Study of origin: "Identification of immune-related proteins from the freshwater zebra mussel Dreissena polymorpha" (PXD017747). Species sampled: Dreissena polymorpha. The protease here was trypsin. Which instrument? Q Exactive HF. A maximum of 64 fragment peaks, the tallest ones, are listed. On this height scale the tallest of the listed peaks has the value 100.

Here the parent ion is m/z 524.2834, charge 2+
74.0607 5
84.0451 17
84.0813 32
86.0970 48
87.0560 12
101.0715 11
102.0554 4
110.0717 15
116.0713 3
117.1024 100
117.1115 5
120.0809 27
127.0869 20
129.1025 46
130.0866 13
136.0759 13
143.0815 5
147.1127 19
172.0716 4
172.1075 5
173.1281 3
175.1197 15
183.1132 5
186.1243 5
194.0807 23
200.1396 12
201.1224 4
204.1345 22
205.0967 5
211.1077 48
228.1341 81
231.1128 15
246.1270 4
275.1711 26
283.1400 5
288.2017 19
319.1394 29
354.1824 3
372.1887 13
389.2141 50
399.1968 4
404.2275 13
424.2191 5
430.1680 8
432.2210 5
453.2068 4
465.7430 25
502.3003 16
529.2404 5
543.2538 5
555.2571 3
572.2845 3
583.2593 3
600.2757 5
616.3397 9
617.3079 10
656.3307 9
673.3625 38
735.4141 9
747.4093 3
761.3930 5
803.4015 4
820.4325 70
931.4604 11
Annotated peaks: 84.0451 (imm(Q-17)) | 84.0813 (imm(K-17)) | 86.0970 (imm(L/I)) | 87.0560 (imm(N)) | 101.0715 (imm(Q)) | 120.0809 (imm(F)) | 129.1025 (y1-18) | 130.0866 (y1-17) | 147.1127 (y1) | 172.0716 (GN internal) | 186.1243 (y2-18) | 200.1396 (a2) | 204.1345 (y2) | 205.0967 (FG internal) | 211.1077 (b2-17) | 228.1341 (b2) | 275.1711 (y3) | 319.1394 (FGN internal) | 372.1887 (y4-17) | 389.2141 (y4) | 399.1968 (GNIN internal) | 404.2275 (a4) | 432.2210 (b4) | 502.3003 (y5) | 529.2404 (b5-17) | 616.3397 (y6) | 656.3307 (y7-17) | 673.3625 (y7) | 803.4015 (y8-17) | 820.4325 (y8) | 931.4604 (y9-17)
Call: VQFGNINAGK (confidence 0.99)
Mods: none
Calculated monoisotopic mass: 1046.5509 Da
Precursor error: +1.3 ppm
Share of listed intensity explained: 66%